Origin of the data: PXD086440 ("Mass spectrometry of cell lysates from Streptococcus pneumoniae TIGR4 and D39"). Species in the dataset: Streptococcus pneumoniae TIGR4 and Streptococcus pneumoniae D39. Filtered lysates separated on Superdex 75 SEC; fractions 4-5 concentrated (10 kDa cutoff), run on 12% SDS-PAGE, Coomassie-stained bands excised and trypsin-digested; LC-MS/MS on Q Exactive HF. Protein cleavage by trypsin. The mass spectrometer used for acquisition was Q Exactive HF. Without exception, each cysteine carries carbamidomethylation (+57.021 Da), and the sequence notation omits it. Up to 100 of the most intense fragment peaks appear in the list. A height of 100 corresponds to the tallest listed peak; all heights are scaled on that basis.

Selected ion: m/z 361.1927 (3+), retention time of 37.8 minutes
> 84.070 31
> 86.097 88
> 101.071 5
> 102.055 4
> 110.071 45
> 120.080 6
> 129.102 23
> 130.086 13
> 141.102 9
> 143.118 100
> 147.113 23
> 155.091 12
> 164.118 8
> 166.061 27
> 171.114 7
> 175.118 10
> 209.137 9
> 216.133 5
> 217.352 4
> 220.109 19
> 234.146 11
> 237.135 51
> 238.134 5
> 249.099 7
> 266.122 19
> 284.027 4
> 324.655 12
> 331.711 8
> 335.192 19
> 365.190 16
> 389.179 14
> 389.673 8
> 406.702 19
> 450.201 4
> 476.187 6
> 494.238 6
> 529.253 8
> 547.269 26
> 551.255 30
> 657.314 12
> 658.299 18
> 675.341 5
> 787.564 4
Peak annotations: 147.113 -> y_1, 234.146 -> y_2, 335.192 -> y_3, 547.269 -> y_5, 675.341 -> y_6, 406.702 -> y_7++, 171.114 -> b_2, 129.102 -> y_1-H2O, 130.086 -> y_1-NH3, 216.133 -> y_2-H2O, 529.253 -> y_5-H2O, 657.314 -> y_6-H2O, 658.299 -> y_6-NH3, 365.190 -> b_7-H2O++, 143.118 -> a_2, 237.135 -> internal VH, 86.097 -> imm. L/I, 101.071 -> imm. Q, 110.071 -> imm. H
Ranking:
1. GLVHQPDTSK 0.99
Chemical formula: C46H76N14O16
Theoretical neutral mass: 1080.5564 Da
Precursor error: -0.1 ppm
Explained intensity: 65%
Precursor neutral mass: 1080.556 Da
Stretches of unproven order: G1-L2, P6-D7